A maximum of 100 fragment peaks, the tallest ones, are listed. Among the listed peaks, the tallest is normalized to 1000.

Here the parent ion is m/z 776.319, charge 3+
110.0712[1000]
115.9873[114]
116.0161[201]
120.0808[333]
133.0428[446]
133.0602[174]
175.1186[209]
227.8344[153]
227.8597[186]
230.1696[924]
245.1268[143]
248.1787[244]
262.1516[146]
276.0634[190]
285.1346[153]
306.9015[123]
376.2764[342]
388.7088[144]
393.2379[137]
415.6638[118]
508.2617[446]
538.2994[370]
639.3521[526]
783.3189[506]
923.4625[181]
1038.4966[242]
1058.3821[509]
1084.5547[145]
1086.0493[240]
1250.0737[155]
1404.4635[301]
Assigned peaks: 110.0712 imm. H, 230.1696 intact tag, 639.3521 y5+, 1058.3821 b6+, 783.3189 b4+, 508.2617 b2+, 133.0428 imm. C(cam), 538.2994 y4+, 120.0808 imm. F, 1404.4635 b9+, 1038.4966 y8+, 175.1186 y1+, 276.0634 int DC[Carbamidomethyl], 923.4625 y7+, 285.1346 int FH, 262.1516 y2+, 388.7088 y6++, 245.1268 y2-NH3+, 393.2379 b1+
Putative IDs:
* [TMT6plex]-YDC[Carbamidomethyl]DC[Carbamidomethyl]DC[Carbamidomethyl]ADFHTYLSR, probability 0.99
Mods: a TMT 6/10/11-plex tag on the N-terminus, carbamidomethylation on C3, carbamidomethylation on C5 and carbamidomethylation on C7
Theoretical neutral mass: 2325.9292 Da
Bond coverage: 11 of 15
Protein's organism: Homo sapiens
Residues the ladder does not order: C3-D4, C5-D6, C7-A8, Y13-L14

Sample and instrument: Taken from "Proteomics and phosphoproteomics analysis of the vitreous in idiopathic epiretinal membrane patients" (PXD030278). The sample was obtained from Homo sapiens. Conditions of this sample: material: vitreous humor. The proteins had been digested by trypsin. The mass spectrometer used was Orbitrap Exploris 480, with HCD as the fragmentation method.